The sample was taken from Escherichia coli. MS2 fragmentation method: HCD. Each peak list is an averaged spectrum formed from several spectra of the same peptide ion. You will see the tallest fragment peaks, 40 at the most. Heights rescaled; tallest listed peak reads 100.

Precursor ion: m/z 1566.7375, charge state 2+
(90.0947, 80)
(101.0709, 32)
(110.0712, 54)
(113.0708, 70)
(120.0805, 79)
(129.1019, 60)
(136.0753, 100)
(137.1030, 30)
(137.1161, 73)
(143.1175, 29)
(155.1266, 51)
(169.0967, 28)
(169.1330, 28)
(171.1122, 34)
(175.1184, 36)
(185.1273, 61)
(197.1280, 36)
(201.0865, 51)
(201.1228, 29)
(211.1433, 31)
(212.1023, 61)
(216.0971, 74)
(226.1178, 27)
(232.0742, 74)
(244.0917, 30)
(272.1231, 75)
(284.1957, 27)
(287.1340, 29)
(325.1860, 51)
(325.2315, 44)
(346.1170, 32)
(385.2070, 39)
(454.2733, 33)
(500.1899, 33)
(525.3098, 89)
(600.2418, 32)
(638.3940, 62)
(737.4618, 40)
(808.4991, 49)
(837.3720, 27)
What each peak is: 136.0753 (imm. Y); 346.1170 (b2); 500.1899 (b4-H2O); 600.2418 (b5-NH3)
Call: (+100.02)-MNTAVGDEGGYAPNLGSNAEALAVIAEAVK(+100.02)
Confidence: 0.60
Not ruled out: another sequence or form 0.40